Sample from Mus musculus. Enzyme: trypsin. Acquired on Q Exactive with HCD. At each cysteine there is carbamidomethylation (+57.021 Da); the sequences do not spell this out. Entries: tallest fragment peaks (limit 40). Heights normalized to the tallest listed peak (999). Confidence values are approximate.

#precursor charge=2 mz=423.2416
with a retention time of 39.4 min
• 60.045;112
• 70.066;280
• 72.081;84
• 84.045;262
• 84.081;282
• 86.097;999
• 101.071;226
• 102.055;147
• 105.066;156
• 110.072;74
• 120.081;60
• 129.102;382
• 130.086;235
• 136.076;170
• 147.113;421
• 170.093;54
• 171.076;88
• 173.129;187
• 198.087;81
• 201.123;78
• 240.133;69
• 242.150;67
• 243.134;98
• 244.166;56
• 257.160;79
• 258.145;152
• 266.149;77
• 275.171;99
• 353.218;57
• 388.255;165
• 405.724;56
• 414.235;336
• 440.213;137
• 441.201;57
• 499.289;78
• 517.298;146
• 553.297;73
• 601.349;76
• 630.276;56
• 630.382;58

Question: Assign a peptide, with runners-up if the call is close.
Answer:
#1 QSLELQK, 98%

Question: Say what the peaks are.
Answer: 86.097 = Imm-L/I, 147.113 = y1, 129.102 = y1-H2O, 414.235 = parent-H2O(2+), 84.081 = Imm-K-NH3, 84.045 = Imm-E-H2O, 130.086 = y1-NH3, 101.071 = a1, 173.129 = internal-SL-CO, 388.255 = y3, 258.145 = y2-NH3, 102.055 = Imm-E, 517.298 = y4, 440.213 = b4-H2O, 60.045 = Imm-S, 275.171 = y2, 243.134 = internal-LE, 198.087 = b2-H2O, 257.160 = y2-H2O, 201.123 = internal-SL, 499.289 = y4-H2O, 553.297 = b5-H2O, 242.150 = internal-LQ, 630.382 = y5, 441.201 = b4-NH3

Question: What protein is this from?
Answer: Tyrosine-protein kinase BAZ1B (Baz1b, Q9Z277), residues 1337 to 1343; number of other genes with the same peptide: 1.